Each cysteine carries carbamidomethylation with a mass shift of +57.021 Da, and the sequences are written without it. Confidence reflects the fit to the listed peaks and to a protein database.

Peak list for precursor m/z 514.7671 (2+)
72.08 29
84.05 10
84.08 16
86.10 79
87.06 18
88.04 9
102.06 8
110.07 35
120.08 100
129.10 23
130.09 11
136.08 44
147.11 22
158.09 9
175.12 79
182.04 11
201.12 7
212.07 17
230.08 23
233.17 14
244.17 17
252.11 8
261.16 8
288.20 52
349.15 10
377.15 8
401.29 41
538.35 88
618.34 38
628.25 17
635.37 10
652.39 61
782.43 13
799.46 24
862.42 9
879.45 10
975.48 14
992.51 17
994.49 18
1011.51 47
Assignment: [Formyl]-SNFNHILR (probable)
Modifications: formylation on the N-terminus
Monoisotopic mass: 1027.5199 Da
Explained intensity: 65%
Bonds covered: 6 of 7
From protein: 40S ribosomal protein S18 (SMACR_01909, A0A8S8ZZK7)
Residues: 9-16
Precursor neutral mass: 1027.520 Da
Stretches of unproven order: S1-N2
Peak annotations:
72.08 29 ?
84.05 10 ?
84.08 16 ?
86.10 79 imm L/I
87.06 18 imm N
88.04 9 a1
102.06 8 ?
110.07 35 imm H
120.08 100 imm F
129.10 23 ?
130.09 11 ?
136.08 44 ?
147.11 22 ?
158.09 9 y1-NH3
175.12 79 y1
182.04 11 ?
201.12 7 ?
212.07 17 b2-H2O
230.08 23 b2
233.17 14 ?
244.17 17 ?
252.11 8 int NH
261.16 8 ?
288.20 52 y2
349.15 10 a3
377.15 8 b3
401.29 41 y3
538.35 88 y4
618.34 38 ?
628.25 17 b5
635.37 10 y5-NH3
652.39 61 y5
782.43 13 y6-NH3
799.46 24 y6
862.42 9 ?
879.45 10 ?
975.48 14 ?
992.51 17 ?
994.49 18 ?
1011.51 47 ?

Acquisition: The sample analysed here came from Sordaria macrospora. Digestion was done with trypsin. Instrument = Q Exactive HF. Peaks come from MaxQuant's processed lists, in which most multiply charged fragments are given as 1+.